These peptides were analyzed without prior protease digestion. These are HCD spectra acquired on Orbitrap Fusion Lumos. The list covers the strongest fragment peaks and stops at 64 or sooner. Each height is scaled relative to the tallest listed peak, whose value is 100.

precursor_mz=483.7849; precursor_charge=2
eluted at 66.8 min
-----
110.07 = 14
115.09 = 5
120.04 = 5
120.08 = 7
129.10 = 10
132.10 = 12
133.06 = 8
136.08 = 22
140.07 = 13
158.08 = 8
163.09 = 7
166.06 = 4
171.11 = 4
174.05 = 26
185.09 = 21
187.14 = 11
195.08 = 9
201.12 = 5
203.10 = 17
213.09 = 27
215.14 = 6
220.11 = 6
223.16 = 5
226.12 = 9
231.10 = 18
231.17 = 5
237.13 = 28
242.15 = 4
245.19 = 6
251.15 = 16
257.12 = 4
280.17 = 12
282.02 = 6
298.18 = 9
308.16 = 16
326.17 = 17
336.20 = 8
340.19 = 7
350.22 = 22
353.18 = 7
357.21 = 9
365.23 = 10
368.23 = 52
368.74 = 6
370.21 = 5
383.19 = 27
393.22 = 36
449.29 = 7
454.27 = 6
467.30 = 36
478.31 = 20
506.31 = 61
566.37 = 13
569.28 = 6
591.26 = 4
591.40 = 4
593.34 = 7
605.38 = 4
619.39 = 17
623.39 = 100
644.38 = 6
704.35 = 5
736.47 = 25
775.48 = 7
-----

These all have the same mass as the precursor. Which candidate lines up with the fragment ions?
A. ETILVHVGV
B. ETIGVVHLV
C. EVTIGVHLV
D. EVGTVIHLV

Answer: B (ETIGVVHLV).

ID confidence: 0.99
Peak labels: y6 623.39, y3 368.23, y4 467.30, internal-GVVH 393.22, b4-H2O 383.19, b2-H2O 213.09, y7 736.47, y3-H2O 350.22, b2 231.10, b3-H2O 326.17, a2 203.10, imm. H 110.07, y5 566.37, internal-VVH 336.20, y4-H2O 449.29, y7^2+ 368.74, y2 231.17